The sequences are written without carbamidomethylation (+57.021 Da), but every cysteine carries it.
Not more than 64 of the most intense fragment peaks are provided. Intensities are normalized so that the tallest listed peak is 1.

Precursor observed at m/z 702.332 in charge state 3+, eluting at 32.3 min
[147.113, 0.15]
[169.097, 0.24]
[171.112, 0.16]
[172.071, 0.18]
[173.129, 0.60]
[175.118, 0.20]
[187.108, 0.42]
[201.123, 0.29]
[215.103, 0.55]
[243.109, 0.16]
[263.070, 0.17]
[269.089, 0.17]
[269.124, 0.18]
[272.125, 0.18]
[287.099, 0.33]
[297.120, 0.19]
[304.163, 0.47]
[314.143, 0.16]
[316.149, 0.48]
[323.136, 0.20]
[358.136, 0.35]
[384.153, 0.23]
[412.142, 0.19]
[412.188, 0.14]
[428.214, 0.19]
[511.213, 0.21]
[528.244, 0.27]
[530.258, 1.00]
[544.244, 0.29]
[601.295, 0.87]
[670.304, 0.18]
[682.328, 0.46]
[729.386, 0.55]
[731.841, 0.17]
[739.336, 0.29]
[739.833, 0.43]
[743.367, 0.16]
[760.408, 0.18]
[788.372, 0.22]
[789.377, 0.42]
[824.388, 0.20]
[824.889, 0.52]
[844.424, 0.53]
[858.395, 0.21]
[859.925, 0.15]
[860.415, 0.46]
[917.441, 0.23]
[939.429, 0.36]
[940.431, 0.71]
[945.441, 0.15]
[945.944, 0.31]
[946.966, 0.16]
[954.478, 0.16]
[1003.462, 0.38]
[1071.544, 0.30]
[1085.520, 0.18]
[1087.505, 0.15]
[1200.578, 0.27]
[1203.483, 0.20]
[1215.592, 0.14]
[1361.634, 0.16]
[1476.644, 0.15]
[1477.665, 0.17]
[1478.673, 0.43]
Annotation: none made
Proposed peptide: none found
Observed mass: 2103.974 Da

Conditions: Organisms in this study: Anaerostipes caccae and Pseudoramibacter alactolyticus. Experimental condition: material: cells; time: mid-exponential phase. For digestion, trypsin was used. MS instrument: Q Exactive | fragmentation: HCD.